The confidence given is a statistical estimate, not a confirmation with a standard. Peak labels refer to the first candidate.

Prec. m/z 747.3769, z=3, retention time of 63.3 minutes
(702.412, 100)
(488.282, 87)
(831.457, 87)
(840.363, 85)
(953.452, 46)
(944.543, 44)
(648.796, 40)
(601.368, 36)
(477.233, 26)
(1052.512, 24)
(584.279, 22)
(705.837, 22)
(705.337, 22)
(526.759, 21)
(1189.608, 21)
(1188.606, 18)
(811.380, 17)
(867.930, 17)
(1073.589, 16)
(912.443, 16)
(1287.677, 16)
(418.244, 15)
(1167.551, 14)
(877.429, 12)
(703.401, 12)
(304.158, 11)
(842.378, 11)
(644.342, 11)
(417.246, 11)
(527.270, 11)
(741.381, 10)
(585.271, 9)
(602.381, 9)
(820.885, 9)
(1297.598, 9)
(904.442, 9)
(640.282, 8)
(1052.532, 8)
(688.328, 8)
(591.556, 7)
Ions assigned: y2+ +ER at 304.158, y3+ +I at 417.246, y4+ +A at 488.282, y5+ +L at 601.368, y6+ +T at 702.412, y7+ +E at 831.457, y8+ +L at 944.543, y9+ +E at 1073.589, y10+ +D at 1188.606, y11+ +V at 1287.677, y11++ at 644.342, b7+ at 840.363, b8+ +I at 953.452, b8++ at 477.233, b9+ +V at 1052.512, b9++ at 526.759, b10+ +D at 1167.551, b10++ at 584.279, b11++ +E at 648.796, b12++ +L at 705.337, b16++ at 912.443, b11-NH3++ at 640.282, b14-H2O++ at 811.380, b15-H2O++ at 867.930, prec-H2O+++ at 741.381, b12++ iso1 at 705.837, y10+ iso1 at 1189.608
Interpretation: RYYGGNEIVDELETLAIER (99%)
Modified residues: none
Chemical formula: C98H154N26O34
Precursor mass error: -1.4 ppm
Intensity explained: 87%
Source protein: Serine hydroxymethyltransferase (glyA, A0ABY6HW69)
Protein positions: 62-80
Order taken from the database: R1-E7, E18-R19

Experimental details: The sample material stems from Candidatus Lokiarchaeum ossiferum. Recorded for this sample: material: formaldehyde-crosslinked cell lysate; treatment: IgG beads (control); extract: immunoprecipitation, on-bead digest. Digest: trypsin. Instrument: timsTOF HT.